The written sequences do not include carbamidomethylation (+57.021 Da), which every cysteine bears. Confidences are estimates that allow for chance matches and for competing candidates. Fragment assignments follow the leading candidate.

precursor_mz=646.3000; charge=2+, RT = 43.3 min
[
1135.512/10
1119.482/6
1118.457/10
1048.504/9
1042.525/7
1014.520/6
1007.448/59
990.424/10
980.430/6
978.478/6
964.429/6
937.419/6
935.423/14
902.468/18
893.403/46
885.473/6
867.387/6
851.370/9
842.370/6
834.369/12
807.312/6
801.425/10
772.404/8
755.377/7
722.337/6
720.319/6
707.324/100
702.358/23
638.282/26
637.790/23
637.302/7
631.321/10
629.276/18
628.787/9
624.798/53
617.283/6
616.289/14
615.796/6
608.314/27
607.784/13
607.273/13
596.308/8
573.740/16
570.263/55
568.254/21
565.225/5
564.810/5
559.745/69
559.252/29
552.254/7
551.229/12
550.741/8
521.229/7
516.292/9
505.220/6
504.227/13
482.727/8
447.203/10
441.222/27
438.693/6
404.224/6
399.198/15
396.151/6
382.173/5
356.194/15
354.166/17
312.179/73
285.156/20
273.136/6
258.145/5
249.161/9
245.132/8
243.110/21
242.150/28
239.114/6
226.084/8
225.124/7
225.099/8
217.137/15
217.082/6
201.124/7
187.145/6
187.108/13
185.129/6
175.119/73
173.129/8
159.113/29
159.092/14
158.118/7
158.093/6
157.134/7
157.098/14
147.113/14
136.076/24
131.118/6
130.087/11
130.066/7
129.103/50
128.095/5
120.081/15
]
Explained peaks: 129.103 (a1); 157.098 (b1); 158.093 (y1-NH3); 159.092 (immonium W); 175.119 (y1); 243.110 (internal-QN); 285.156 (b2); 312.179 (y2); 354.166 (y5(2+)); 382.173 (b3-NH3); 396.151 (internal-HEE); 399.198 (b3); 438.693 (y6-NH3(2+)); 441.222 (y3); 447.203 (y6(2+)); 504.227 (y7(2+)); 552.254 (y4-H2O); 559.252 (b8(2+)); 559.745 (y8-NH3(2+)); 568.254 (y8(2+)); 570.263 (y4); 637.302 (precursor-H2O(2+)); 637.790 (precursor-NH3(2+)); 707.324 (y5); 722.337 (b5); 893.403 (y6); 980.430 (b7); 990.424 (y7-NH3); 1007.448 (y7); 1135.512 (y8)
Candidates, best first: {"[Carbamyl]-IQNWHEEHR": "99%"}
Modifications: carbamylation on the N-terminus
Molecular formula: C55H78N20O17
Monoisotopic mass: 1290.5854 Da
Error: +0.1 ppm
Intensity explained: 52%
Measured neutral mass: 1290.585 Da

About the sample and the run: Organism(s): Homo sapiens. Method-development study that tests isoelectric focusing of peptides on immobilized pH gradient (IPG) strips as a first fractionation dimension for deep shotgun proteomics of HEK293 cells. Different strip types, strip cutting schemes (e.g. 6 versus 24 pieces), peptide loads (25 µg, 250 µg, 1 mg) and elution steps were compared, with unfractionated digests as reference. Sample details: run type: fraction series; strain: HEK293; material: cells; dose: 250 µg peptide; fraction: 04. The sample was digested using trypsin. Method used for fragmentation: HCD.